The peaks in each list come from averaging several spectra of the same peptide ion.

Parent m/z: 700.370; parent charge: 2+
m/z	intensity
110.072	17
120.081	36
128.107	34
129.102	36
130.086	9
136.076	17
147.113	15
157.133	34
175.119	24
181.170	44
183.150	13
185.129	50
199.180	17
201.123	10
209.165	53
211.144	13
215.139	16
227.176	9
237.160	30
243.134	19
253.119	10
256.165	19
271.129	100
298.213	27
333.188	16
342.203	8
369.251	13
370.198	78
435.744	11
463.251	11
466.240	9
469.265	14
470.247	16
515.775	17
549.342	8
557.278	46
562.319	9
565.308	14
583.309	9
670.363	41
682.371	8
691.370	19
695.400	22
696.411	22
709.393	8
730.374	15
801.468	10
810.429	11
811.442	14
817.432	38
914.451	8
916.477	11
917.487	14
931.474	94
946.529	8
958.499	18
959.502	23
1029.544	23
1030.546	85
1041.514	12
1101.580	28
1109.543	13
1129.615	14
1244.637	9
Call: [+42.0106]-LDVVNFISHGTR
Probability: 99%
Mods: acetylation on the N-terminus
Calculated mass: 1398.7256 Da
Bonds covered: 10 of 11
Protein's organism: Escherichia coli
Residues whose order the peaks leave open: G10-T11
Labelled peaks:
110.072	17	H immonium
120.081	36	F immonium
128.107	34	a1
129.102	36	?
130.086	9	?
136.076	17	?
147.113	15	?
157.133	34	?
175.119	24	y1
181.170	44	?
183.150	13	?
185.129	50	?
199.180	17	?
201.123	10	internal IS
209.165	53	?
211.144	13	?
215.139	16	?
227.176	9	?
237.160	30	?
243.134	19	a2
253.119	10	b2-H2O
256.165	19	?
271.129	100	b2
298.213	27	?
333.188	16	y3
342.203	8	a3
369.251	13	?
370.198	78	b3
435.744	11	?
463.251	11	?
466.240	9	y8^2
469.265	14	b4
470.247	16	y4
515.775	17	y9^2
549.342	8	?
557.278	46	y5
562.319	9	?
565.308	14	y10^2
583.309	9	b5
670.363	41	y6
682.371	8	?
691.370	19	precursor-H2O^2
695.400	22	?
696.411	22	?
709.393	8	?
730.374	15	b6
801.468	10	?
810.429	11	?
811.442	14	?
817.432	38	y7
914.451	8	y8-NH3
916.477	11	?
917.487	14	?
931.474	94	y8
946.529	8	?
958.499	18	?
959.502	23	?
1029.544	23	?
1030.546	85	y9
1041.514	12	?
1101.580	28	?
1109.543	13	?
1129.615	14	y10
1244.637	9	y11

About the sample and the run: The sample comes from Escherichia coli. Fragmented using HCD.